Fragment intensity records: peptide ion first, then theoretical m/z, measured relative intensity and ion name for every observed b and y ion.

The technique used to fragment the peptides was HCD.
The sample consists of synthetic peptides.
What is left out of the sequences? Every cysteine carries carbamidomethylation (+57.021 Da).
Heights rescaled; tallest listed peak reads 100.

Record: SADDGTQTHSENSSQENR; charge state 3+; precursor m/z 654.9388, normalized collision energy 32
159.076	48	b2
175.119	3	y1
274.103	15	b3
289.162	10	y2
389.130	6	b4
418.204	6	y3
546.263	8	y4
594.255	15	y10^2
633.295	10	y5
644.779	13	y11^2
708.809	9	y12^2
720.327	11	y6
759.332	13	y13^2
787.843	49	y14^2
834.370	14	y7
845.357	42	y15^2
894.849	10	b17^2
902.870	100	y16^2
938.389	7	y17^2
963.413	12	y8
1050.445	38	y9
1187.504	14	y10
1288.551	11	y11
1416.610	2	y12

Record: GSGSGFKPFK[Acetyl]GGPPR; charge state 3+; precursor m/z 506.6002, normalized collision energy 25
145.061	19	b2
185.116	2	y3^2
202.082	1	b3
213.627	1	y4^2
242.137	2	y5^2
289.114	6	b4
327.190	5	y6^2
346.136	1	b5
369.224	5	y3
426.246	6	y4
449.251	8	y8^2
483.267	42	y5
493.204	1	b6
513.298	15	y9^2
518.267	2	b10^2
586.832	15	y10^2
615.343	71	y11^2
653.373	4	y6
658.859	40	y12^2
687.370	100	y13^2
800.441	1	y7
865.420	2	b9
897.494	17	y8

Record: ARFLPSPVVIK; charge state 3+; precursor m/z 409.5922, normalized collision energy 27
147.113	13	y1
228.146	8	b2
244.653	1	b4^2
260.197	13	y2
278.197	33	y5^2
293.179	16	b5^2
336.695	5	b6^2
359.265	17	y3
370.239	11	y7^2
375.214	28	b3
458.334	16	y4
488.298	100	b4
555.386	61	y5
642.419	16	y6
672.383	26	b6
739.471	16	y7

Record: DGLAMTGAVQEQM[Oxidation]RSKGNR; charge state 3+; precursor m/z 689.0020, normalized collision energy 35
173.056	13	b2
175.119	23	y1
286.140	100	b3
289.162	2	y2
346.183	4	y3
357.177	37	b4
474.278	4	y4
488.217	2	b5
496.756	5	y8^2
561.310	7	y5
625.307	12	y10^2
674.841	12	y11^2
710.360	11	y12^2
738.870	48	y13^2
789.394	69	y14^2
854.914	46	y15^2
890.433	39	y16^2

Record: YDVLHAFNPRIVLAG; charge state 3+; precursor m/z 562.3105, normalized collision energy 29
147.076	32	y2
260.160	2	y3
279.098	10	b2
350.177	1	b6^2
378.166	10	b3
491.250	2	b4
597.841	3	y11^2
607.309	12	b10^2
628.309	8	b5
654.383	1	y12^2
663.851	22	b11^2
703.917	3	y13^2
713.385	100	b12^2
725.467	5	y7
761.430	9	y14^2
769.928	92	b13^2
805.446	15	b14^2
839.510	2	y8
846.414	3	b7
960.457	3	b8
986.578	2	y9
1057.615	3	y10

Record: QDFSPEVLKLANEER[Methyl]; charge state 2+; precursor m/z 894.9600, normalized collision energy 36
189.135	46	y1
244.093	39	b2
318.177	28	y2
391.161	28	b3
437.243	3	y7^2
447.220	5	y3
478.193	5	b4
561.263	15	y4
632.300	45	y5
656.367	26	y11^2
699.883	6	y12^2
745.384	53	y6
773.417	6	y13^2
873.479	65	y7
986.563	74	y8
1085.631	29	y9
1214.674	17	y10
1311.727	100	y11
1398.759	19	y12